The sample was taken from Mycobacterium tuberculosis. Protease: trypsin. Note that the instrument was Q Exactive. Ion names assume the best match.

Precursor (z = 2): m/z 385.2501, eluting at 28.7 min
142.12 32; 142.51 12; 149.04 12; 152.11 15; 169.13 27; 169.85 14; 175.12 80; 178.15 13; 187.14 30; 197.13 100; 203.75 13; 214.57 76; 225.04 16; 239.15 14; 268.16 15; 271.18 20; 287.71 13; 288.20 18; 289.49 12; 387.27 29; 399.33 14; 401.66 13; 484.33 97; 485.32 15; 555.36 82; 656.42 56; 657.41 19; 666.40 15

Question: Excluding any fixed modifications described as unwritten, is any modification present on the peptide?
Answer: Negative.

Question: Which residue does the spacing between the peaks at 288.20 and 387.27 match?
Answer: The spacing of 99.07 matches valine (V), whose residue mass is 99.07.

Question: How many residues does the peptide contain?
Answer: Length: 7 residues.

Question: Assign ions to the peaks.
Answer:
* 197.13 = b2-H2O
* 484.33 = y4
* 555.36 = y5
* 175.12 = y1
* 656.42 = y6
* 187.14 = a2
* 387.27 = y3
* 271.18 = y2-NH3
* 288.20 = y2
* 268.16 = b3-H2O

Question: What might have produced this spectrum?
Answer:
1) LTAPVIR - 0.99

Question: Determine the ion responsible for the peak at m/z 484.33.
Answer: Ion: y4. m/z: 484.33. Corresponds to the last 4 residues (PVIR), charge 1+.

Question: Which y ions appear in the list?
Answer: y1, y2, y3, y4, y5 and y6.

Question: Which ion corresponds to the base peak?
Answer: m/z 197.13 is labelled b2-H2O, which refers to the first 2 residues (LT), charge 1+ after loss of water.